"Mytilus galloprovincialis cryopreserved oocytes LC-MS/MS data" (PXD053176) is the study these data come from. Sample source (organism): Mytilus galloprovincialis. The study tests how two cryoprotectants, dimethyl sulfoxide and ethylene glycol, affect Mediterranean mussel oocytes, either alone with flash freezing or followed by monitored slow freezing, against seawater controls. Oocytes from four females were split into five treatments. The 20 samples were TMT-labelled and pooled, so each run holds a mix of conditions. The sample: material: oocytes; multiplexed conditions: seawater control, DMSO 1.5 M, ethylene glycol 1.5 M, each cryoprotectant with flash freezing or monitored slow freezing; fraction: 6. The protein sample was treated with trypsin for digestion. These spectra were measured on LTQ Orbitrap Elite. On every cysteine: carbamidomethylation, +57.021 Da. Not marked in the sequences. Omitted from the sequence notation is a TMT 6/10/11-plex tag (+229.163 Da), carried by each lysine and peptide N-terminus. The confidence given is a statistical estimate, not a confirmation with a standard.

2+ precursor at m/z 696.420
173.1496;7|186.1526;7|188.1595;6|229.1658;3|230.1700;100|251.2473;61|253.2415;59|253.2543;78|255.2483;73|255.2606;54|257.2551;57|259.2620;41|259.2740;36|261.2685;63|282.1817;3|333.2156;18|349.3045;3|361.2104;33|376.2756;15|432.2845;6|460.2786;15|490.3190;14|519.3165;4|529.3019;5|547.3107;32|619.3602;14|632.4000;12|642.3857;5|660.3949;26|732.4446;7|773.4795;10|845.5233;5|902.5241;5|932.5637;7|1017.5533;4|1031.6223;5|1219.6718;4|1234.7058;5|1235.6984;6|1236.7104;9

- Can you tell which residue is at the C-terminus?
  Lysine, i.e. K.

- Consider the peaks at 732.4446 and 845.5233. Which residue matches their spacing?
  Gap 113.0787: leucine or isoleucine (L/I), residue mass 113.0841.

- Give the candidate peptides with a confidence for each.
  MVSLIENK
Estimated confidence: very strong, 99%

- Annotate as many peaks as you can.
  - tag ion, 230.1700
- b1, 361.2104
- b3, 547.3107
- b4, 660.3949
- a1, 333.2156
- b2, 460.2786
- y1, 376.2756
- y2, 490.3190
- y3, 619.3602
- a4, 632.4000
- b5, 773.4795
- y6, 932.5637
- y4, 732.4446
- a2, 432.2845
- b6, 902.5241
- y5, 845.5233
- b4-18, 642.3857
- b3-18, 529.3019
- y7, 1031.6223
- a3, 519.3165

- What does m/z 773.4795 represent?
  m/z 773.4795 is assigned as b5, that is, the first 5 residues (MVSLI), charge 1+.

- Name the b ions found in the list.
  b1, b2, b3, b4, b5 and b6.